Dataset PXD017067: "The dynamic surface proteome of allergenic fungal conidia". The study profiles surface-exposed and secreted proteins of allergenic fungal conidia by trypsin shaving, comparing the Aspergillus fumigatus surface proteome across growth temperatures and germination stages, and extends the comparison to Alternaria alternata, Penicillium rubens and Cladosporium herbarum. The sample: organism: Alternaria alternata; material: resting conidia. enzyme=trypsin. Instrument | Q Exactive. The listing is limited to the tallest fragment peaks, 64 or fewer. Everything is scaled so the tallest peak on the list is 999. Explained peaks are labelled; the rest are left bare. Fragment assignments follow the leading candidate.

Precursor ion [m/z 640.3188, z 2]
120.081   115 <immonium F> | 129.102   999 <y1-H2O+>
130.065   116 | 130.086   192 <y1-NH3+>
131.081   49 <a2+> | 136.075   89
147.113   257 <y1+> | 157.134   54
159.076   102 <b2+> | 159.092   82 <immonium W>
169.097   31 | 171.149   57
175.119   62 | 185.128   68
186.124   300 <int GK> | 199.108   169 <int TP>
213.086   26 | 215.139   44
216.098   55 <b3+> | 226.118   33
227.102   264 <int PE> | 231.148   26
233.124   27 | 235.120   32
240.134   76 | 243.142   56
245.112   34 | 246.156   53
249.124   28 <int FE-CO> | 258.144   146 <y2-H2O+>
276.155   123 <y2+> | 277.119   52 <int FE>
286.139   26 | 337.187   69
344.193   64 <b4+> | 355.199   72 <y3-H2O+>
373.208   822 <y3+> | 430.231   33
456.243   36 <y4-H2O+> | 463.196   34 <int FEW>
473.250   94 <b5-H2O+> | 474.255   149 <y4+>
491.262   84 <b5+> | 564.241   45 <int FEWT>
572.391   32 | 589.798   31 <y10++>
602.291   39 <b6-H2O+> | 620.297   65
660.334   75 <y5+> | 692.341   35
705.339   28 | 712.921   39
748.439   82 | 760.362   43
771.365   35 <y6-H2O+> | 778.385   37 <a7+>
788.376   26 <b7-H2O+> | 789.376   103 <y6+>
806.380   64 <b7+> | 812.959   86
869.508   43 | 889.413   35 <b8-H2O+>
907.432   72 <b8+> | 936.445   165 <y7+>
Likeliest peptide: TGGKFEWTPEK [99%]
Mass error: -1.1 ppm | Explained intensity: 77% | Cleavages seen: 10 of 10 | Stretches of unproven order: none